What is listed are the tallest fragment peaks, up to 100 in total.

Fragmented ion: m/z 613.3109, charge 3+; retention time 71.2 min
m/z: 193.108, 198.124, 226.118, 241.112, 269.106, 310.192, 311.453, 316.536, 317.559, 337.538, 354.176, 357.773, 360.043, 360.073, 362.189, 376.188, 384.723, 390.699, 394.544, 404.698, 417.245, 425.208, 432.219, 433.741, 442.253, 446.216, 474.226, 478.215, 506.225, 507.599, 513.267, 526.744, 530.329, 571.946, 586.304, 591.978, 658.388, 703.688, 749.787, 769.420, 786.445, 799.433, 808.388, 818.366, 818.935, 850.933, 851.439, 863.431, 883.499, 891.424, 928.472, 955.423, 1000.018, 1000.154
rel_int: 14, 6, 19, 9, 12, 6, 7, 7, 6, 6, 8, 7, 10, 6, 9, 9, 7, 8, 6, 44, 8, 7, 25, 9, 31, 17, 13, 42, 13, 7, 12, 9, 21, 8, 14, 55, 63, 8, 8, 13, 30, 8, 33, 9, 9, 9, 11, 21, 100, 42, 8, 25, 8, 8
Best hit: HMRPTQGM[Oxidation]PQGAIIER
Probability correct: 99%
PTMs: oxidation on M8; Chemical formula: C76H128N26O23S2; Precursor mass error: +1.2 ppm; Source protein: Large ribosomal subunit protein uL24 (rplX, Q8KAI3); Taxon: Chlorobaculum tepidum; Residues whose order the peaks leave open: P4-Q6, G11-A12, I14-R16
What each peak is: 417.25 = y(3) +IER | 530.33 = y(4) +I | 658.39 = y(6) +GA | 786.45 = y(7) +Q | 883.50 = y(8) +P | 442.25 = y(8)++ | 850.93 = y(15)++ | 269.11 = b(2) +HM | 425.21 = b(3) +R | 376.19 = b(6)++ +PTQ | 808.39 = b(7) +G | 404.70 = b(7)++ | 955.42 = b(8) +M[Oxidation] | 478.22 = b(8)++ | 526.74 = b(9)++ +P | 769.42 = y(7)-NH3 | 384.72 = y(7)-H2O++ | 433.74 = y(8)-NH3++ | 818.94 = y(15)-CH4SO++ | 891.42 = b(8)-CH4SO | 241.11 = a(2) | 591.98 = parent-CH4SO+++ | 198.12 = int. PQ-CO | 226.12 = int. PQ | 354.18 = int. PQGA | 851.44 = y(15)++ isotope

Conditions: Organism(s): Chlorobaculum tepidum TLS. Experimental condition: material: whole cell lysate; time: 20 hours post incubation. The sample was digested using trypsin. How were the ions fragmented? By HCD.